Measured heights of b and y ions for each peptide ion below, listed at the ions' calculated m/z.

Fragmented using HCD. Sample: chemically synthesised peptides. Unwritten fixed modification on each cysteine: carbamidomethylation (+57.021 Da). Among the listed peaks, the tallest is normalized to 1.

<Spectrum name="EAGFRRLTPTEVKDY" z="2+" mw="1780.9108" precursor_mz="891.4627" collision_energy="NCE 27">
<mz_array>952.462 851.415 826.941 800.926 791.423 743.412 679.365 629.831 524.271 425.203</mz_array>
<intensity_array>0.01 0.03 0.16 1.00 0.02 0.13 0.03 0.09 0.01 0.03</intensity_array>
<assignment>"y8+" "y7+" "y14++" "b14++" "y13++" "b13++" "b12++" "b11++" "y4+" "y3+"</assignment>
</Spectrum>

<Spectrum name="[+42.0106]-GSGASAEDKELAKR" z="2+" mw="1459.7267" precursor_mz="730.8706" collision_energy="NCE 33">
<mz_array>1286.622 1274.670 1217.648 1158.527 1146.611 1087.490 1059.579 988.542 974.406 859.500 744.473 681.355 637.839 616.378 609.328 602.242 573.809 530.293 494.775 487.335 473.199 430.253 402.162 374.251 315.130 303.214 244.093 187.071 175.119</mz_array>
<intensity_array>0.03 0.04 0.10 0.02 0.59 0.04 0.43 0.46 0.09 0.44 0.51 0.27 0.28 0.27 0.22 0.02 0.48 0.23 0.07 0.27 0.04 0.07 0.21 0.18 0.65 0.11 1.00 0.05 0.45</intensity_array>
<assignment>"b13+" "y12+" "y11+" "b12+" "y10+" "b11+" "y9+" "y8+" "b10+" "y7+" "y6+" "y13++" "y12++" "y5+" "y11++" "b7+" "y10++" "y9++" "y8++" "y4+" "b6+" "y7++" "b5+" "y3+" "b4+" "y2+" "b3+" "b2+" "y1+"</assignment>
</Spectrum>

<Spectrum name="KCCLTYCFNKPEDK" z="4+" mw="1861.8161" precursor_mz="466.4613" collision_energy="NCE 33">
<mz_array>1037.472 877.441 826.359 730.373 663.295 651.295 616.330 600.771 562.248 519.240 488.235 449.164 439.224 400.850 391.182 365.690 346.496 332.151 289.133 262.140 244.621 244.129 225.085 147.113</mz_array>
<intensity_array>0.11 0.26 0.05 0.23 0.16 0.11 0.21 0.31 0.33 0.77 1.00 0.62 0.21 0.03 0.10 0.08 0.05 0.26 0.11 0.48 0.07 0.05 0.03 0.46</intensity_array>
<assignment>"y8+" "y7+" "b6+" "y6+" "b5+" "y10++" "y5+" "y9++" "b4+" "y8++" "y4+" "b3+" "y7++" "y9+++" "y3+" "y6++" "y8+++" "b5++" "b2+" "y2+" "y4++" "y6+++" "b3++" "y1+"</assignment>
</Spectrum>